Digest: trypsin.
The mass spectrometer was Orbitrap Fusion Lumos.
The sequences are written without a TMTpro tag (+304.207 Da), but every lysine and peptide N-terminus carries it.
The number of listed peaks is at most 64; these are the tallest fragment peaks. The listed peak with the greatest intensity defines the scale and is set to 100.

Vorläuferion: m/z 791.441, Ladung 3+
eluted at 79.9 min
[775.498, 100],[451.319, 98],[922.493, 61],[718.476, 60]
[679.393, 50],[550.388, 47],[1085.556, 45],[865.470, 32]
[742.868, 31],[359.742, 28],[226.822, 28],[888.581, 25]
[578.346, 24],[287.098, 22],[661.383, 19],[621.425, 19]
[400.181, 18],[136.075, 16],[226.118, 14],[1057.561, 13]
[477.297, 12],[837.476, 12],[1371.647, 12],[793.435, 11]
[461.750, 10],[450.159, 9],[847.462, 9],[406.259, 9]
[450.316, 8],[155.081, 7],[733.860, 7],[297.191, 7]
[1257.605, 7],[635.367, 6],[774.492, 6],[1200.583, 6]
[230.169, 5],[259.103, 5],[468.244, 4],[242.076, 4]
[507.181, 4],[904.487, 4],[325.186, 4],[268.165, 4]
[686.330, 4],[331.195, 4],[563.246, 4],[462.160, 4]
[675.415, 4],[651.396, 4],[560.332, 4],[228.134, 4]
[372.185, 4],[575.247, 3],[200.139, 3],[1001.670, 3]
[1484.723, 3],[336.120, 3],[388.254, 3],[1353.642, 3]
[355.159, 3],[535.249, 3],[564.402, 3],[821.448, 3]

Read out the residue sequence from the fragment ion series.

The 3+ precursor ion, m/z 791.441, has neutral mass 2371.301 Da.

y ladder, read from the C-terminal end, beginning with water plus a proton (19.018):
y1 451.319: +432.301 = K(+304.21)
y2 550.388: +99.069 = V
y3 621.425: +71.037 = A
y4 718.476: +97.051 = P
y5 775.498: +57.022 = G
y6 888.581: +113.083 = L/I
y7 1001.670: +113.089 = L/I
Difference between MH+ and the last y ion: 1370.64 = an unread stretch

b-ion series, N-terminus onward, starting at 1.007 (a proton):
b1 406.259: +405.252 = T with the terminal +304.21
b2 477.297: +71.038 = A
b3 578.346: +101.049 = T
b4 679.393: +101.047 = T
b5 865.470: +186.077 = W
b6 922.493: +57.023 = G
b7 1085.556: +163.063 = Y
b8 1200.583: +115.027 = perhaps D
b9 1257.605: +57.022 = G
b10 1371.647: +114.042 = N
b11 1484.723: +113.076 = L/I

Result: TATTWGY[115.027 Da]GNLLGPAVK, incomplete where a mass is shown. Each L may be isoleucine.

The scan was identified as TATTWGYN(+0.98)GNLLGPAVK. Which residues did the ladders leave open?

115.027 Da is N(+0.98), whose residues add up to 115.027.
Total: 2371.303 Da calculated, 2371.301 Da from the precursor.

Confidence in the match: near certain
Annotated peaks:
451.319: y1
550.388: y2
621.425: y3
718.476: y4
359.742: y4²⁺
775.498: y5
388.254: y5²⁺
888.581: y6
1001.670: y7
847.462: y13²⁺
406.259: b1
477.297: b2
578.346: b3
679.393: b4
865.470: b5
922.493: b6
1085.556: b7
1200.583: b8
1257.605: b9
1371.647: b10
1484.723: b11
560.332: b3-H2O
661.383: b4-H2O
904.487: b6-H2O
1353.642: b10-H2O
651.396: a4
837.476: a5
1057.561: a7
155.081: int GP
200.139: int NL-CO
226.118: int GPA
228.134: int NL
268.165: int LGP
287.098: int N(+0.98)GN
325.186: int GPAV
336.120: int GYN(+0.98)
400.181: int N(+0.98)GNL
450.159: int YN(+0.98)GN
136.075: immonium Y